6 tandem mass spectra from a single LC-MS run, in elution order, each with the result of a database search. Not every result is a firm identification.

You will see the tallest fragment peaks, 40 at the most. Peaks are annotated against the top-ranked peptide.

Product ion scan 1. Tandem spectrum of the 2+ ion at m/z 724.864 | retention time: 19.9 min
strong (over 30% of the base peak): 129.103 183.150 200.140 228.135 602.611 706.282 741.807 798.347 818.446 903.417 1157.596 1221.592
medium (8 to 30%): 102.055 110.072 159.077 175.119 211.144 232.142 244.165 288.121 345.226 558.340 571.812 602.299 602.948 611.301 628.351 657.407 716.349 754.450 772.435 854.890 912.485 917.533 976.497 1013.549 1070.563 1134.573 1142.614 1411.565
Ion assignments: no assignments
ID: unknown

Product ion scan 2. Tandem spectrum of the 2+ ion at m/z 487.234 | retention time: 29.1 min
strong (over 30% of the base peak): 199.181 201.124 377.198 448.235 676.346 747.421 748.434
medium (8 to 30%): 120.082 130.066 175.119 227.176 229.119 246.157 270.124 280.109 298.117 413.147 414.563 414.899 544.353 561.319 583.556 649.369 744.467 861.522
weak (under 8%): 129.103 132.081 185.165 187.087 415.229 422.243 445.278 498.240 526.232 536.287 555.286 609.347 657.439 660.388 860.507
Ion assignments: 175.119 y1 +R, 246.157 y2 +A, 377.198 y3 +M, 448.235 y4 +A, 561.319 y5 +L, 676.346 y6 +D, 298.117 b2 +(-18.01)-EW, 413.147 b3 +D, 526.232 b4 +L, 280.109 b2-H2O, 270.124 a2, 498.240 a4, 201.124 int(DL-CO), 229.119 int(DL)
ID: (-18.01)-EWDLAMAR - 75%; or something else - 25%

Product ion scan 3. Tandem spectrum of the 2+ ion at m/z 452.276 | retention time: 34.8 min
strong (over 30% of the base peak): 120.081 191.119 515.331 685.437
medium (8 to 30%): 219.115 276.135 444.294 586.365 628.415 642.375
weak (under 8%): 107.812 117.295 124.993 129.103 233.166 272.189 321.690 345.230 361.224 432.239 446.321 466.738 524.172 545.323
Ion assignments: 444.294 y4, 515.331 y5 +A, 628.415 y6 +L, 685.437 y7 +G, 219.115 b2 +AF, 276.135 b3 +G, 191.119 a2, 120.081 immonium F
ID: AFGLAGLRV - 99%
Modified residues: none | Monoisotopic mass: 902.5338 Da | Explained intensity: 76% | Cleavages seen: 4 of 8 | Protein match: Histidinol-phosphate aminotransferase (hisC, A0A1M6IUU5)

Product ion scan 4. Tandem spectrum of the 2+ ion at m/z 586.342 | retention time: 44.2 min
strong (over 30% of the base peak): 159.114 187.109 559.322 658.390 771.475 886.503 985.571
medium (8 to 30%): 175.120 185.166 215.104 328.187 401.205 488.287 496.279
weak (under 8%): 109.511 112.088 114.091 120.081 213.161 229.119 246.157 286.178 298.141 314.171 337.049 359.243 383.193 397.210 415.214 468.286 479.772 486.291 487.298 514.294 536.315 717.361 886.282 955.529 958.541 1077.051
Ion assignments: 175.120 y1 +R, 488.287 y4 +LGE(+14.02), 658.390 y6 +AV, 771.475 y7 +L, 886.503 y8 +D, 985.571 y9 +V, 187.109 b2 +SV, 286.178 b3 +V, 401.205 b4 +D, 514.294 b5 +L, 383.193 b4-H2O, 496.279 b5-H2O, 159.114 a2, 486.291 a5, 185.166 int(VL-CO), 213.161 int(VL), 215.104 int(VD), 229.119 int(DL), 314.171 int(VVD), 328.187 int(VDL), 112.088 immonium R-NH3
ID: SVVDLAVLGE(+14.02)R - 80%; or SVVDLVALGE(+14.02)R - 10%; or something else - 10%
The order of two neighbouring residues is in doubt.

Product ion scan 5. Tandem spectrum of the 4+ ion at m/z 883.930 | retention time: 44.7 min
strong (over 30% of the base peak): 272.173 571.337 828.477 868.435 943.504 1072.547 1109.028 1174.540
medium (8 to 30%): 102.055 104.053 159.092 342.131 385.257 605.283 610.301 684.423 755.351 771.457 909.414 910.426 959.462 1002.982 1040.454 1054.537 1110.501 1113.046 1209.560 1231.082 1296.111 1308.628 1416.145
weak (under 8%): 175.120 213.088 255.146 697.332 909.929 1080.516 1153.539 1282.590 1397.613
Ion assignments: 175.120 y1 +R, 272.173 y2 +P, 385.257 y3 +L, 1072.547 y9, 1113.046 y19++, 755.351 b6, 868.435 b7 +L, 1080.516 b9 +PD, 1209.560 b10 +E, 605.283 b10++, 1308.628 b11 +V, 909.929 b15++, 959.462 b16++ +V, 1002.982 b17++ +S, 1109.028 b19++ +PD, 1174.540 b20++ +M, 1231.082 b21++ +L, 255.146 y2-NH3, 1054.537 y9-H2O, 213.088 int(PD), 342.131 int(PDE), 610.301 int(PEFHV), 697.332 int(PEFHVS), 102.055 immonium E, 104.053 immonium M, 159.092 immonium W, 910.426 b15++ isotope
ID: VFQQHDLPDEVPEFHVSPDMLE(+14.02)DGGIW(+15.99)LPR - 40%; or something else - 60%

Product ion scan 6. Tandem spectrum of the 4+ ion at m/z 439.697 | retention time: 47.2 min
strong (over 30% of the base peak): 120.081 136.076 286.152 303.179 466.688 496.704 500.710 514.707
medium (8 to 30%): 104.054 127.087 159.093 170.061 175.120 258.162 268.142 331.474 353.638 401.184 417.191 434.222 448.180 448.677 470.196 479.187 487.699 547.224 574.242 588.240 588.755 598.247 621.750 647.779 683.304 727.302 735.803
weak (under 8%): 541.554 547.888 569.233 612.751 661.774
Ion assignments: 175.120 y1 +R, 303.179 y2 +Q, 434.222 y3 +M, 448.180 y6++ +E(+37.96)FF, 496.704 y7++ +P, 621.750 y9++ +SY, 735.803 y11++ +DL, 286.152 b2 +VW, 401.184 b3 +D, 417.191 y3-NH3, 487.699 y7-H2O++, 569.233 y8-H2O++, 612.751 y9-H2O++, 727.302 y11-NH3++, 268.142 b2-H2O, 258.162 a2, 104.054 immonium M, 120.081 immonium F, 136.076 immonium Y, 159.093 immonium W
ID: VWDLSYPEFFMQR plus a potassium ion in place of a proton (+37.956 Da), site not determined - 90%
Protein match: Putative adenylylsulfate reductase-associated electron transfer protein QmoB (SAMN02745219_03060, A0A1M6L585)

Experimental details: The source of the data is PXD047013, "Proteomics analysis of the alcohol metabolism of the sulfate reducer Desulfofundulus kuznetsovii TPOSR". Species: Desulfofundulus sp. TPOSR. Conditions of this sample: strain: TPOSR (DSM 110707); genome: GCF_011393055.1; material: cells; treatment: lactate (20 mM) as electron donor; time: mid-exponential phase. The digesting enzyme was trypsin. MS2 spectra: HCD, acquired on Orbitrap Exploris 480.